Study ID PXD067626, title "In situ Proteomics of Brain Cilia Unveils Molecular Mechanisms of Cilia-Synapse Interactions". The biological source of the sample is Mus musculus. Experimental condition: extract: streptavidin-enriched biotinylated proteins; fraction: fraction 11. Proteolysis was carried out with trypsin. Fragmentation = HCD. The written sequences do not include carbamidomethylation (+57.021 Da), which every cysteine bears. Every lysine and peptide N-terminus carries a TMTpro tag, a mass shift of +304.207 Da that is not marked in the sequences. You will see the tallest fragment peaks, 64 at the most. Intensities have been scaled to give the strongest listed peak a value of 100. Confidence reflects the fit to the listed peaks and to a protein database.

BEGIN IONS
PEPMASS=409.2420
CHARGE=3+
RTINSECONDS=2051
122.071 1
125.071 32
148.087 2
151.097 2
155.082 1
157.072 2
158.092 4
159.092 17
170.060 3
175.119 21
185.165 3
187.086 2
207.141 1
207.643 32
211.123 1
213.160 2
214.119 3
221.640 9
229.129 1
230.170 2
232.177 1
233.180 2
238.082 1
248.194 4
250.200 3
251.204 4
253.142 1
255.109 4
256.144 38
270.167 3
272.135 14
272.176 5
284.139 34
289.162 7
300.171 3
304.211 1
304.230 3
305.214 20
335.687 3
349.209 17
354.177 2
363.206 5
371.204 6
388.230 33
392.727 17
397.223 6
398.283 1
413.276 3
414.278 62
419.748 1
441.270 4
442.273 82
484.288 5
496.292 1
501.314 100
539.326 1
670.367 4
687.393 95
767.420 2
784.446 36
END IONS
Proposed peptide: HPWIVNR
Confidence in the match: 0.99
Not ruled out: none in contention
Formula: C51[13C]7H89N15[15N]2O12
Error: -0.9 ppm
Cleavages seen: 6 of 6
Residues whose order the peaks leave open: none
Peak identities: y1-NH3 = 158.09, Imm-W = 159.09, y1 = 175.12, internal-IV-CO = 185.17, internal-IV = 213.16, internal-VN = 214.12, b1²⁺ = 221.64, internal-PW-CO = 256.14, b2²⁺ = 270.17, y2-NH3 = 272.14, internal-WI-CO = 272.18, internal-PW = 284.14, y2 = 289.16, internal-WI = 300.17, whole tag = 305.21, y5-NH3²⁺ = 335.69, b3²⁺ = 363.21, y3-NH3 = 371.20, y3 = 388.23, y6²⁺ = 392.73, internal-PWI = 397.22, a1 = 414.28, b4²⁺ = 419.75, b1 = 442.27, y4-NH3 = 484.29, internal-PWIV = 496.29, y4 = 501.31, b2 = 539.33, y5-NH3 = 670.37, y5 = 687.39, y6-NH3 = 767.42, y6 = 784.45